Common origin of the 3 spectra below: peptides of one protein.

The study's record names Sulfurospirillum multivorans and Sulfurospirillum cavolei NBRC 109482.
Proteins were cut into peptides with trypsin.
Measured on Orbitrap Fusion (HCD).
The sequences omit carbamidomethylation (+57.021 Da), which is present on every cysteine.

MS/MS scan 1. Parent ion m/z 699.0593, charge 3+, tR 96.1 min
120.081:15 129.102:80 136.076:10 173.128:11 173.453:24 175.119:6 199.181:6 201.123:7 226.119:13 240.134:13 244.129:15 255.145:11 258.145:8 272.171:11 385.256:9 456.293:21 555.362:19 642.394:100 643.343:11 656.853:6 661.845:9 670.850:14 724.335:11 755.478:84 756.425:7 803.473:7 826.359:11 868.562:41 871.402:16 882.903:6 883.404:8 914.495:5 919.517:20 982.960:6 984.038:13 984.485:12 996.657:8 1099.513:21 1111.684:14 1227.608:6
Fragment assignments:
- y1 +R, 175.119
- y2 +P, 272.171
- y3 +L, 385.256
- y4 +A, 456.293
- y5 +V, 555.362
- y6 +S, 642.394
- y7 +I, 755.478
- y8 +L, 868.562
- y9 +K, 996.657
- y10 +D, 1111.684
- y14(2+), 803.473
- y16(2+) +TM, 919.517
- y17(2+) +E, 984.038
- b2 +KE, 258.145
- b6, 724.335
- b7 +F, 871.402
- b8 +L, 984.485
- b9 +D, 1099.513
- b10 +K, 1227.608
- b11(2+) +L, 670.850
- y2-NH3, 255.145
- b2-H2O, 240.134
- b11-H2O(2+), 661.845
- int. IS-CO, 173.128
- int. IS, 201.123
- int. DK, 244.129
- F immonium, 120.081
- Y immonium, 136.076
Leading candidate: KETMYAFLDKLISVALPR
Conf.: 0.99

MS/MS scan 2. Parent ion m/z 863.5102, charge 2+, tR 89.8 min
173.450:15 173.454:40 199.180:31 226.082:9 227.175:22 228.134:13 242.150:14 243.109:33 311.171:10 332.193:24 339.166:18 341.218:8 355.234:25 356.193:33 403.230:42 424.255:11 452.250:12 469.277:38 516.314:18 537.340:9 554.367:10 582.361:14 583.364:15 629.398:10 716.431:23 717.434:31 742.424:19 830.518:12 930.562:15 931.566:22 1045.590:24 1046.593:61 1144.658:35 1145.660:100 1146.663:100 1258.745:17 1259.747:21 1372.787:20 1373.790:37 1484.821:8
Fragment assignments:
- y3 +GQK, 332.193
- y4 +A, 403.230
- y5 +I, 516.314
- y6 +L, 629.398
- y7 +S, 716.431
- y9 +TI, 930.562
- y10 +D, 1045.590
- y11 +V, 1144.658
- b2 +LL, 227.175
- b3 +Q, 355.234
- b4 +N, 469.277
- b5 +I, 582.361
- b4-NH3, 452.250
- a2, 199.180
- a5, 554.367
- int. IAG, 242.150
- int. LQN, 356.193
Leading candidate: LLQNIVDTISLIAGQK
Conf.: 0.99

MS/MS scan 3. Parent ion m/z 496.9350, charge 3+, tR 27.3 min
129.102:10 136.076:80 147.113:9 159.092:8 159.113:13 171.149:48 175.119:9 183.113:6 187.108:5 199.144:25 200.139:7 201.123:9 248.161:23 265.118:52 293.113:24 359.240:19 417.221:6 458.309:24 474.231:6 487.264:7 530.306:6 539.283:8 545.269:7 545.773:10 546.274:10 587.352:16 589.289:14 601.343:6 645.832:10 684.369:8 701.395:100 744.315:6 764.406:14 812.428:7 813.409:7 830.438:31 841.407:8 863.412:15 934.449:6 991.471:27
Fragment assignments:
- y1 +K, 147.113
- y2 +T, 248.161
- y8, 863.412
- y9 +A, 934.449
- y10 +G, 991.471
- y11(2+) +V, 545.773
- y12(2+) +S, 589.289
- y13(2+) +I, 645.832
- b2 +VV, 199.144
- y1-H2O, 129.102
- a2, 171.149
- y11(2+)+i, 546.274
Leading candidate: VVISVGAGEEGKDTK
Conf.: 0.99

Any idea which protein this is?
Large ribosomal subunit protein uL5 (rplE, A0AA86AQP0, Sulfurospirillum multivorans).

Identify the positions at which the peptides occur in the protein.
VVISVGAGEEGKDTK (34-48), LLQNIVDTISLIAGQK (49-64), KETMYAFLDKLISVALPR (93-110).

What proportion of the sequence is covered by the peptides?
Residues covered: 49; residues in the protein: 181; coverage: 27%.